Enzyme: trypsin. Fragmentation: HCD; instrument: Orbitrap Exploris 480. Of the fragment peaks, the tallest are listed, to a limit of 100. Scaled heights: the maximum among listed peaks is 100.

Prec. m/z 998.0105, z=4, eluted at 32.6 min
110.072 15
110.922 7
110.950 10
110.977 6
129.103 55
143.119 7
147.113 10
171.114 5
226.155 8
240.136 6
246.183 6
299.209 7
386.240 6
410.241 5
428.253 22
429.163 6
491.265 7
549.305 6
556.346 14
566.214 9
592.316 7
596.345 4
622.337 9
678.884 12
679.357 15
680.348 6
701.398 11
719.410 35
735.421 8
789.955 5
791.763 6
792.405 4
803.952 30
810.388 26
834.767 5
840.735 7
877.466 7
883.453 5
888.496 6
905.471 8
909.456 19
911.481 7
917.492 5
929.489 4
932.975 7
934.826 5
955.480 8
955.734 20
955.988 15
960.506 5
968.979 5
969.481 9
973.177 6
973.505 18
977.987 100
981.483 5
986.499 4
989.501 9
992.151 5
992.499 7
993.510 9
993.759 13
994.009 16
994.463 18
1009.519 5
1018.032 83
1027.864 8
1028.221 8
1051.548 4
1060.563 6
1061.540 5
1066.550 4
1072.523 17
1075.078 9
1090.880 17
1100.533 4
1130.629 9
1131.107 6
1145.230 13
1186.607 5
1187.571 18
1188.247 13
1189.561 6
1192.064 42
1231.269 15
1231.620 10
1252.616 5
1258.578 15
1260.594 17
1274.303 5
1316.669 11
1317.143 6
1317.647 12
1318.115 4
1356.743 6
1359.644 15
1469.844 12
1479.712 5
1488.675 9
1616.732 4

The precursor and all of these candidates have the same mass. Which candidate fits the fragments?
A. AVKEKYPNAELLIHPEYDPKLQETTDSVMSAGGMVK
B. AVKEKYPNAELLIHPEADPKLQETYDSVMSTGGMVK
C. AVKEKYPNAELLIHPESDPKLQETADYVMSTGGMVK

Select C (AVKEKYPNAELLIHPESDPKLQETADYVMSTGGMVK). Match counts for b and y ions: 20 for A, 25 for B and 38 for C.

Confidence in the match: firm
Fragment ions:
imm. H	110.072
y1-H2O	129.103
a2	143.119
y1	147.113
b2	171.114
PK internal	226.155
y2	246.183
b3	299.209
KEK internal	386.240
b4-H2O	410.241
b4	428.253
PESD internal	429.163
y5	491.265
KEKY internal	549.305
b5	556.346
y6	592.316
PKLQE internal	596.345
b11^2+	622.337
b12^2+	678.884
y7	679.357
b6-H2O	701.398
b6	719.410
b13^2+	735.421
b21^3+	791.763
b14^2+	803.952
y8	810.388
y23^3+	840.735
b23^3+	877.466
y9	909.456
b25^3+	934.826
y34^4+	955.480
y34^4+ iso1	955.734
y34^4+ iso2	955.988
b17^2+	960.506
y18-H2O^2+	968.979
y18-NH3^2+	969.481
b26^3+	973.177
b26^3+ iso1	973.505
y18^2+	977.987
precursor-H2O^4+	993.510
precursor-NH3^4+	993.759
precursor-NH3^4+ iso1	994.009
b18-NH3^2+	1009.519
b18^2+	1018.032
b28^3+	1060.563
b19^2+	1066.550
y10	1072.523
y30^3+	1090.880
y31^3+	1145.230
y22^2+	1192.064
y12	1258.578
y23^2+	1260.594
y24^2+	1317.143
y24^2+ iso1	1317.647
b12	1356.743
y13	1359.644
b13	1469.844
y14	1488.675
y15	1616.732